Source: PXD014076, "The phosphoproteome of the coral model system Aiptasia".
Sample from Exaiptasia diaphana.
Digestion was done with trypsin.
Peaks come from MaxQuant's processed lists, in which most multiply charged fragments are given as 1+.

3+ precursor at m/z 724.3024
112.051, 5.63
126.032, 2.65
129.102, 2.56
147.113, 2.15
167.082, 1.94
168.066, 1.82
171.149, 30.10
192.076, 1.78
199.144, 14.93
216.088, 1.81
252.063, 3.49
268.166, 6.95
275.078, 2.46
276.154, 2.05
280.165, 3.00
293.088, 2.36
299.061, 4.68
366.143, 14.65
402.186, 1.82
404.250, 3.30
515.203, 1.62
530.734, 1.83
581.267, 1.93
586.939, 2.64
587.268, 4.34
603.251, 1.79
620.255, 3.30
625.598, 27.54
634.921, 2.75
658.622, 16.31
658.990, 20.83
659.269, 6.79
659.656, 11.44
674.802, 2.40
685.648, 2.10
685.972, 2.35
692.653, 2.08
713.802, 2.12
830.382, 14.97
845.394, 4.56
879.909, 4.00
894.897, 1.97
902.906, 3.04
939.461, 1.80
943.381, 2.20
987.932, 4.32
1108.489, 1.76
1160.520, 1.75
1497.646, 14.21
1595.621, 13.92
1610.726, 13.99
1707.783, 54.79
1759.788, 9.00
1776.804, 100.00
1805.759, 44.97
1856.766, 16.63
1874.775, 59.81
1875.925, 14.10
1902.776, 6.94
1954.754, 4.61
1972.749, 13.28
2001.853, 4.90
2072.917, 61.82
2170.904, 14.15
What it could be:
- VVS[Phospho]PIAEHADEQES[Phospho]DKEK: very high
PTMs: phosphorylation on S3 and phosphorylation on S14
Elemental formula: C84H137N23O40P2
Theoretical neutral mass: 2169.8868 Da
Precursor mass error: -0.7 ppm
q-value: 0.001
Protein match: AP-3 complex subunit delta (A0A913YB01)
Protein positions: 744-761
Organism: Exaiptasia diaphana
Neutral mass: 2169.885 Da
Order not fixed by the main ion series: P4-I5, A6-E11, Q12-D15
Peaks accounted for: 147.11 -> y1 +K; 276.15 -> y2 +E; 404.25 -> y3 +K; 943.38 -> y7; 1595.62 -> y13; 1805.76 -> y15 +PI; 1972.75 -> y16 +S[Phospho]; 199.14 -> b2 +VV; 366.14 -> b3 +S[Phospho]; 129.10 -> y1-18; 845.39 -> y7-98; 713.80 -> y12-98^2; 1497.65 -> y13-98; 1610.73 -> y14-98; 1707.78 -> y15-98; 1874.78 -> y16-98; 1954.75 -> y16-18; 268.17 -> b3-98; 171.15 -> a2; 2170.90 -> p